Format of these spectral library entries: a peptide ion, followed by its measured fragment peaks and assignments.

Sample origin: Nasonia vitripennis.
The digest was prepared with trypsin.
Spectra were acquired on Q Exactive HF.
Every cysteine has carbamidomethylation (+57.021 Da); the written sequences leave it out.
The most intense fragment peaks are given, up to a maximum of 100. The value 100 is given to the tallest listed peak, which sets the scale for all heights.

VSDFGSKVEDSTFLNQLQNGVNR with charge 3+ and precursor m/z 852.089
185.164;9 187.107;8(b2) 201.122;15 213.160;5 215.137;7
217.133;4 226.081;5 228.133;7(int LN) 233.165;6(int FL-CO) 240.135;7
242.149;5(int QL) 243.108;17(int NQ) 244.165;40 260.196;5 261.158;14(int FL)
289.162;24(y2) 290.116;6 313.149;6 356.191;7(int LNQ) 373.152;7
391.163;5 426.232;6 444.187;5 445.251;33(y4) 452.212;6
462.200;5 542.284;5 559.293;63(y5) 608.773;18 616.287;5
617.778;14(b12-H2O++) 628.304;7 669.342;6 670.326;21(y6-NH3) 682.314;7
687.351;100(y6) 691.312;5(b13-H2O++) 698.322;6 703.333;7(b7-H2O) 721.345;6(b7)
727.349;5 738.399;8 741.381;8 742.389;14 757.358;6
758.382;7 765.405;5 783.388;8 800.438;83(y7) 802.423;7
809.354;7 820.407;19 830.383;7 831.416;7 834.393;5
845.449;6 850.405;6 854.462;21 872.490;7 876.434;5
877.910;13(b16++) 878.409;15(b16++ 13C) 911.460;21(y8-NH3) 916.916;6 917.410;21
925.492;7 926.510;14 928.494;41(y8) 934.449;6(b17++) 938.447;6
950.444;6 951.439;16 956.443;13 965.432;60 965.937;91
967.516;7 968.555;14 1008.486;8 1025.509;34(y9-NH3) 1042.537;89(y9)
1044.530;13(y19-H2O++) 1046.486;7(b10-H2O) 1053.498;16 1064.489;14(b10) 1085.517;7
1111.540;8 1138.592;6(y10-NH3) 1146.558;7 1155.619;35(y10) 1234.564;24(b12-H2O)
1252.567;25(b12) 1259.624;14 1267.659;14 1381.623;7(b13-H2O) 1389.580;15
1399.635;24(b13) 1512.725;12(b14) 1552.659;8 1623.660;6 1626.750;6(b15)
Estimated confidence: secure

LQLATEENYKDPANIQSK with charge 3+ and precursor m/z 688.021
147.112;8(y1) 157.133;2(int LA-CO) 175.119;2 185.128;5(int LA) 197.128;5
208.097;13 214.154;9(a2) 216.097;3(int QS) 216.134;4(y2-H2O) 225.123;31(b2-NH3)
226.124;2 231.097;5(int TE) 234.144;17(y2) 242.149;100(b2) 250.119;2
258.144;5 259.092;2(int EE) 268.165;3(int LAT-H2O) 275.169;2 283.139;2(int PAN)
284.124;2(int DPA) 286.174;2(int LAT) 313.186;2(int QLA) 344.191;5(y3-H2O) 345.177;9(y3-NH3)
355.235;13(b3) 360.140;3(int TEE) 362.203;12(y3) 379.205;2 397.207;3
475.286;6(y4) 490.262;4 521.234;2(int NYKD) 524.285;2(int PANIQ) 526.251;2
539.293;2 544.260;2 555.252;2 589.328;5(y5) 637.247;2
639.325;6(y11++) 644.314;6(b11-H2O++) 673.811;2 674.311;2 678.827;9
679.329;9 685.378;2 703.845;9(y12++) 740.388;2(y7-NH3) 757.422;66(y7)
759.867;2 762.873;2 768.372;10(y13++) 768.865;5 785.387;2(b14-H2O++)
809.884;2(y14-H2O++) 818.893;26(y14++) 821.377;3 834.437;4 838.406;2
845.406;2(y15-H2O++) 845.905;7(y15-NH3++) 854.411;40(y15++) 872.447;25(y8) 880.367;5
884.414;10 893.438;2 901.944;7(y16-H2O++) 902.452;9(y16-H2O++ 13C) 903.436;5
910.954;61(y16++) 912.445;9 917.468;5 932.420;2 933.397;2
949.457;2(b17-H2O++) 951.406;6 966.470;13(y17-NH3++) 1000.539;16(y9) 1046.479;2
1064.489;16 1066.485;2 1099.489;5 1101.516;2 1163.613;9(y10)
1164.595;5 1174.541;2 1175.520;6 1228.559;3 1233.549;2
1277.630;9 1278.653;5 1346.606;2 1347.614;6 1407.685;2
1459.697;2 1460.697;3 1474.666;2 1587.764;2(b14) 1588.724;2
Estimated confidence: secure

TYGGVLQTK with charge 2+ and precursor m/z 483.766
70.066;27 72.081;41(imm V) 74.061;18(a1) 84.045;14(imm Q-NH3) 84.081;41(imm K-NH3)
86.097;62(imm L/I) 87.056;4 88.040;5 101.071;17(imm Q) 102.055;13
104.053;4 110.071;30 120.081;47 127.086;9 129.066;4
129.102;64(y1-H2O) 130.086;13(y1-NH3) 131.082;4 133.042;4 136.076;42(imm Y)
143.118;2 147.112;20(y1) 155.118;4 157.061;6 157.134;4
158.092;5 159.076;2 169.134;5 171.077;2 171.149;11
173.128;7 175.071;6 175.089;8 175.119;22 176.107;6
185.164;6 187.143;2 192.102;4 193.096;12 197.128;10
199.144;4 200.140;2 203.066;6 213.160;4 214.118;6(int GGV)
215.139;10 217.082;4 219.115;6 221.127;2 223.155;11
226.119;5 237.123;100(a2) 242.150;4 243.134;2 244.165;2
248.160;5(y2) 249.158;2 251.150;12 265.117;8(b2) 310.176;5
315.165;2 327.202;4(int GGVL) 341.183;2 358.209;4(y3-H2O) 359.190;2(y3-NH3)
366.865;2 373.186;2 376.217;5(y3) 434.215;2 450.281;2
451.745;8 457.237;4 462.713;5 462.914;2 489.302;8(y4)
504.792;2 537.276;4 542.267;2 545.787;2 556.310;3
571.313;2 579.321;6 597.331;4 599.779;2 605.303;2
606.295;2 618.365;2 624.308;5 635.313;4 645.386;4(y6)
650.303;2 652.350;2 684.400;2(y7-H2O) 702.413;44(y7) 707.379;5
718.391;12 725.349;8 730.446;2 763.378;2 767.390;6
Estimated confidence: secure

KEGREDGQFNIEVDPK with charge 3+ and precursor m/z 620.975
129.102;76(y1-H2O) 130.086;22(y1-NH3) 136.076;8 141.102;5 147.112;40(y1)
169.097;10 169.133;9 173.128;7 175.119;9 185.164;3
186.123;3 197.127;11 201.123;8 214.155;5 215.102;5
216.134;3 226.154;19(y2-H2O) 234.145;11 240.133;9(b2-H2O) 244.092;5
244.165;100(y2) 260.196;14 261.156;7 268.166;7 274.187;6
339.202;3 343.161;11 347.227;5 354.177;5 436.220;5
453.247;10 513.304;15 538.289;7 543.621;3 543.957;10
556.816;6 557.306;3 561.299;5 562.292;3 568.284;3
570.804;36 572.755;7(b10-NH3++) 575.277;15 581.267;14(b10++) 587.309;3(y5)
587.966;7 588.311;9 611.845;6 612.350;8 615.327;18
623.813;7 637.811;11(b11++) 639.321;10 659.861;4 676.824;3
684.299;3 685.323;3 688.356;20 693.820;6(b12-NH3++) 694.326;8(b12-NH3++ 13C)
700.386;5(y6) 702.329;14(b12++) 703.362;13 711.839;3 712.347;7
715.336;5(b6) 755.374;3 759.901;7 761.392;6 775.454;8
781.419;8 786.392;3 787.425;9 800.867;8(b14-NH3++) 801.383;13
809.379;27(b14++) 810.916;10 830.444;5 865.834;5 866.925;4
873.415;3 881.449;6 884.426;5 888.530;6 894.501;7
900.419;6(b8) 901.466;12 961.490;5(y8) 972.519;12 1007.592;7
1013.518;5 1018.456;6 1043.546;19 1112.627;3 1140.588;7
1141.616;3 1161.522;3(b10) 1360.611;3 1489.631;5 1490.652;5
Estimated confidence: secure